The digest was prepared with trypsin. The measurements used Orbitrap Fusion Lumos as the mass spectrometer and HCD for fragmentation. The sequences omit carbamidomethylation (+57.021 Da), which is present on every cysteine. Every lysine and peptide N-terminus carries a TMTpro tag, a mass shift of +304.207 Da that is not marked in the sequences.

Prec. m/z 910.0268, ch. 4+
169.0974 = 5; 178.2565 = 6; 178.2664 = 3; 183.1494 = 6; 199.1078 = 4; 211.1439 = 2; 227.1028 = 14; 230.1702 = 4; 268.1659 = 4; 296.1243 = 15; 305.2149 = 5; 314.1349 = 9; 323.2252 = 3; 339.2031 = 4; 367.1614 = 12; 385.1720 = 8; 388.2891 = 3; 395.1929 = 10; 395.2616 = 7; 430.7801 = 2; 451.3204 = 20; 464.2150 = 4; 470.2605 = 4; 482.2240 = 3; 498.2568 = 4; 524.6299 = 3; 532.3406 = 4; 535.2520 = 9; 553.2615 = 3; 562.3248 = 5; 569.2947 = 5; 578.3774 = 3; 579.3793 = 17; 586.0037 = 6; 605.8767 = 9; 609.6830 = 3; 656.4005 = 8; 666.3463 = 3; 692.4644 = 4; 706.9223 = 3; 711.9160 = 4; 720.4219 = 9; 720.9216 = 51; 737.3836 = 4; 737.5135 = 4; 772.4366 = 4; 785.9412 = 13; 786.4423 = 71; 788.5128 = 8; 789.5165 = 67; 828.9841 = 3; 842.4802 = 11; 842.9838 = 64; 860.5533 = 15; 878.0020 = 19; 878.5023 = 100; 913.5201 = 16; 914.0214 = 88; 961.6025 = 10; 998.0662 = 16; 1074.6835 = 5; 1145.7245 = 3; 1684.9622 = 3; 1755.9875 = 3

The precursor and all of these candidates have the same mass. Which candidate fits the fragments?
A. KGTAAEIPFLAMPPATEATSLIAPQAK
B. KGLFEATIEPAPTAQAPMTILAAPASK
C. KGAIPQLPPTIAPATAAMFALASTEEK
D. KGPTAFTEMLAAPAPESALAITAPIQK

KGPTAFTEMLAAPAPESALAITAPIQK, choice D. How many b and y ions match? 2 for A, 4 for B, 2 for C and 22 for D.

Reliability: 99%
Ions assigned: 878.5023 (b11++), 914.0214 (b12++), 786.4423 (b9++), 789.5165 (y4+), 842.9838 (b10++), 720.9216 (b8++), 451.3204 (y1+), 579.3793 (y2+), 998.0662 (b14++), 860.5533 (y5+), 296.1243 (int PES-H2O), 227.1028 (int PE), 395.1929 (int PAPE), 961.6025 (y6+), 314.1349 (int PES), 605.8767 (b6++), 385.1720 (int APES), 656.4005 (b7++), 395.2616 (y4++), 183.1494 (int PI-CO), 1074.6835 (y7+), 569.2947 (int PESALA), 169.0974 (int AP), 305.2149 (tag ion), 498.2568 (int PESAL), 532.3406 (b5++), 692.4644 (y3+), 711.9160 (b8-H2O++), 199.1078 (int PT), 339.2031 (int PIQ), 737.5135 (b1+), 553.2615 (int PAPESA), 482.2240 (int PAPES), 1755.9875 (b11+), 1684.9622 (b10+), 1145.7245 (y8+), 211.1439 (int PI), 430.7801 (y5++)